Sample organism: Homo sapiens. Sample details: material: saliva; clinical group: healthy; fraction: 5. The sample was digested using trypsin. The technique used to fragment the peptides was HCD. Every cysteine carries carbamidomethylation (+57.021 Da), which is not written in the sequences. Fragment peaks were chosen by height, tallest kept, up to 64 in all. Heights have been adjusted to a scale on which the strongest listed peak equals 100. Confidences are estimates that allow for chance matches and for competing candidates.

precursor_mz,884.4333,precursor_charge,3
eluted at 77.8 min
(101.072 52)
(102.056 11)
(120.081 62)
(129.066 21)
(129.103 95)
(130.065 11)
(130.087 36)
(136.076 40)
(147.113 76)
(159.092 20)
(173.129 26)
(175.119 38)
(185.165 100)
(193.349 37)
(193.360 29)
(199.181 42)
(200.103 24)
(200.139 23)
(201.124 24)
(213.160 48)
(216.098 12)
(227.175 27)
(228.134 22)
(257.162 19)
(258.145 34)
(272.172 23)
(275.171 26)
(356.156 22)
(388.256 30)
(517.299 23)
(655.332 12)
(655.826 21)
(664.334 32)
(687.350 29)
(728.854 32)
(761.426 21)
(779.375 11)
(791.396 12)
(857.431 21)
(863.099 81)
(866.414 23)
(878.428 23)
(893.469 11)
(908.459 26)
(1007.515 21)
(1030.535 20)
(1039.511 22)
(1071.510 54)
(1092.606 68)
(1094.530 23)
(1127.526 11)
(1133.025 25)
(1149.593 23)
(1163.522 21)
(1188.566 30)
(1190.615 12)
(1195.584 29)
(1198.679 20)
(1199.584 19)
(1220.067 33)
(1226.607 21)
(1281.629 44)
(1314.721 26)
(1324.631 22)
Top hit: VIETNRENDKQETWM(+15.99)LMELQK (0.85); or VIETNRENDKQETWMLM(+15.99)ELQK (0.10)
Too few site-determining ions to place the modification firmly.
Calculated monoisotopic mass: 2650.2731 Da
Precursor mass error: +1.9 ppm
Explained intensity: 52%
From protein: Desmoplakin (DSP, P15924)
Position in protein: 654-674
Protein's organism: Homo sapiens
Precursor neutral mass: 2650.278 Da
Stretches of unproven order: V1-I2, E3-D9, K10-Q11, L16-M17
Annotation for the first candidate:
147.113: y1
275.171: y2
388.256: y3
517.299: y4
761.426: y6
908.459: y7
1094.530: y8
1195.584: y9
1324.631: y10
1220.067: y19^2
213.160: b2
1071.510: b9
664.334: b11^2
728.854: b12^2
779.375: b13^2
129.103: y1-H2O
130.087: y1-NH3
257.162: y2-H2O
258.145: y2-NH3
1030.535: y8-CH4SO
655.332: b11-H2O^2
655.826: b11-NH3^2
185.165: a2
863.099: p-CH4SO^3
878.428: p-H2O^3
101.072: imm Q
102.056: imm E
159.092: imm W